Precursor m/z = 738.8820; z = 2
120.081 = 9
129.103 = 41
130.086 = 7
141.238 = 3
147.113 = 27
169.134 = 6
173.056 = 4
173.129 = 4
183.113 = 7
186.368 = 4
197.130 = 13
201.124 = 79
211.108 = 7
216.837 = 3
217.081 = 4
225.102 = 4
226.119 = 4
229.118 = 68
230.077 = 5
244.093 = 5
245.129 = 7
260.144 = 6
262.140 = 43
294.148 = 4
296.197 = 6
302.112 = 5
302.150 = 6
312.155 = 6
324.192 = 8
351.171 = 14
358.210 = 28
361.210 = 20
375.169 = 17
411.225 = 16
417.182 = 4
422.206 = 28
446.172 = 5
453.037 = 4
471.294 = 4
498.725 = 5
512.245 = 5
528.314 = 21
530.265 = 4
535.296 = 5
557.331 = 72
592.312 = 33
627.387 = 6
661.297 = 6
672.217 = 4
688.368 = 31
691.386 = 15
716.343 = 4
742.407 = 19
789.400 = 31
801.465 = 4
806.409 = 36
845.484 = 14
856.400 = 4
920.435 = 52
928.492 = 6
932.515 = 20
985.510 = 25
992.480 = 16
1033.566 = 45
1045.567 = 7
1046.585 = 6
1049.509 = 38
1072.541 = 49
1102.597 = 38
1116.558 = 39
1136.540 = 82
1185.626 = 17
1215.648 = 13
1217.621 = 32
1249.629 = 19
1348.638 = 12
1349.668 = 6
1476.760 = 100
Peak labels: 147.113 -> y1+ | 262.140 -> y2+ | 361.210 -> y3+ | 557.331 -> y5+ | 688.368 -> y6+ | 801.465 -> y7+ | 1045.567 -> y9+ | 1102.597 -> y10+ | 1217.621 -> y11+ | 260.144 -> b2+ | 375.169 -> b3+ | 789.400 -> b7+ | 920.435 -> b8+ | 1116.558 -> b10+ | 1215.648 -> b11+ | 129.103 -> y1-H2O+ | 130.086 -> y1-NH3+ | 1476.760 -> precursor+ | 296.197 -> internal PVV | 302.150 -> internal GPF | 358.210 -> internal PFI | 411.225 -> internal PVVD | 120.081 -> immonium F
Best hit: KMDGPFIMPVVDK (99%)
PTMs: none | Formula: C67H109N15O18S2 | Calculated mass: 1475.7516 Da | Precursor error: -1.5 ppm | Matched intensity: 44% | Neutral mass: 1475.749 Da | Order taken from the database: K1-M2, P5-F6, P9-V10

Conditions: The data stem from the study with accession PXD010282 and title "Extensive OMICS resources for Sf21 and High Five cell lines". Species listed for the study: Spodoptera frugiperda and Trichoplusia ni. The sample: strain: High Five; material: cells; extract: tryptic peptides, high pH reversed-phase prefractionated; method: MaxQuant Andromeda peak list, HCD FTMS. Protein cleavage by trypsin. Fragment m/z values are singly charged equivalents where a charge could be assigned, and as recorded otherwise.